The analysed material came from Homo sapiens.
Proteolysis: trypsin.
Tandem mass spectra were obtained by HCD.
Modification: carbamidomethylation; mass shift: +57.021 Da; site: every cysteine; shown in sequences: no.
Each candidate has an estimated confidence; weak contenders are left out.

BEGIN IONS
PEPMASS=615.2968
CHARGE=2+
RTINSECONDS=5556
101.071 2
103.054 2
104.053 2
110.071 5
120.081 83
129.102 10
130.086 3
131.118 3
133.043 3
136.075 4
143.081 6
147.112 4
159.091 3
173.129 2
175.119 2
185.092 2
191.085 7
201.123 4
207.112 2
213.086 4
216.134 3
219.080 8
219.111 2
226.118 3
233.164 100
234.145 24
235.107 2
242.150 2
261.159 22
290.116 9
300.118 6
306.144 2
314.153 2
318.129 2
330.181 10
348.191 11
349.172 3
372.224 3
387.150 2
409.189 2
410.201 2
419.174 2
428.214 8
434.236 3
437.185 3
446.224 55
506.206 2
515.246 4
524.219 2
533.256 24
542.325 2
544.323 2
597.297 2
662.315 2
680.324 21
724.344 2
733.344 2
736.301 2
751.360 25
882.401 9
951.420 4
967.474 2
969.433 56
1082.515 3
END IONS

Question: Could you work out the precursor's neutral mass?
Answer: Mass (neutral) 1228.579 Da, computed as (m/z − 1.00728) × 2.

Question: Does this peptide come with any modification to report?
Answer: No.

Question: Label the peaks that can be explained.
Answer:
147.11 y1
234.15 y2
349.17 y3
446.22 y4
533.26 y5
680.32 y6
751.36 y7
882.40 y8
969.43 y9
1082.52 y10
261.16 b2
348.19 b3
129.10 y1-H2O
130.09 y1-NH3
216.13 y2-H2O
428.21 y4-H2O
515.25 y5-H2O
662.32 y6-H2O
733.34 y7-H2O
951.42 y9-H2O
330.18 b3-H2O
233.16 a2
173.13 internal IS-CO
185.09 internal SP
191.09 internal SM-CO
201.12 internal IS
207.11 internal FS-CO
213.09 internal PD
219.08 internal SM
219.11 internal AF
235.11 internal FS
290.12 internal SMA
300.12 internal SPD
306.14 internal AFS
387.15 internal SPDS
437.19 internal SMAF
104.05 imm. M
120.08 imm. F

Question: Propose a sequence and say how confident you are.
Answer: FISMAFSPDSK
Match confidence: very high
Close rivals: -

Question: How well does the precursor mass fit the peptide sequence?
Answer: The m/z calculates to 615.2972, so the error is -0.6 ppm.

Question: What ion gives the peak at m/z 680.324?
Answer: Ion y6 is the peak at m/z 680.324: the last 6 residues (FSPDSK), charge 1+.